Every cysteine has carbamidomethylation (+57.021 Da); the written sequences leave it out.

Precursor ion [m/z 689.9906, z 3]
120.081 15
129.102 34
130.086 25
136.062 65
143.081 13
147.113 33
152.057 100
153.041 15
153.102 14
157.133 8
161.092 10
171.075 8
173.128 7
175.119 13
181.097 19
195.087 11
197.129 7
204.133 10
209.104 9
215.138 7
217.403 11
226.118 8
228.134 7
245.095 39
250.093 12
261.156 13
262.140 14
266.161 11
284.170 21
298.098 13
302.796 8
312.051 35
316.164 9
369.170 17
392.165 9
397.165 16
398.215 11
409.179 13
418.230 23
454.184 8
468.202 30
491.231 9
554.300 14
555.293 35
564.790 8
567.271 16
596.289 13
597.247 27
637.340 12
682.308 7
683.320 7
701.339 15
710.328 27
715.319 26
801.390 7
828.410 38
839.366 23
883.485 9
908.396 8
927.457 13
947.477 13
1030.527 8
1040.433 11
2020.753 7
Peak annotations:
m/z 147.11: y1 +K
m/z 262.14: y2 +D
m/z 418.23: y4 +GV
m/z 555.29: y5 +H
m/z 715.32: y6 +C
m/z 828.41: y7 +L
m/z 397.17: b4
m/z 468.20: b5 +A
m/z 597.25: b6 +E
m/z 710.33: b7 +I
m/z 839.37: b8 +E
m/z 129.10: y1-18
m/z 130.09: y1-17
m/z 908.40: b9-18
m/z 369.17: a4
m/z 409.18: int AHAE
m/z 454.18: int CHGV
Matches:
1) MGAHAEIESNTVLCHGVDK - 99%
Mods: only the fixed ones
Chemical formula: C85H138N26O30S2
Error: -0.7 ppm
Backbone bonds with an ion: 11 of 18
Order not fixed by the main ion series: M1-H4, S9-V12, G16-V17

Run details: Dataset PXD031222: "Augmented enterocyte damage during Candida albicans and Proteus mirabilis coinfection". The study covers Candida albicans and Proteus mirabilis HI4320. The sample: strain: HI4320; medium: KBM cell culture medium; treatment: none (unconditioned medium); time: 5 h. The proteins were cleaved with trypsin. The instrument was Q Exactive HF.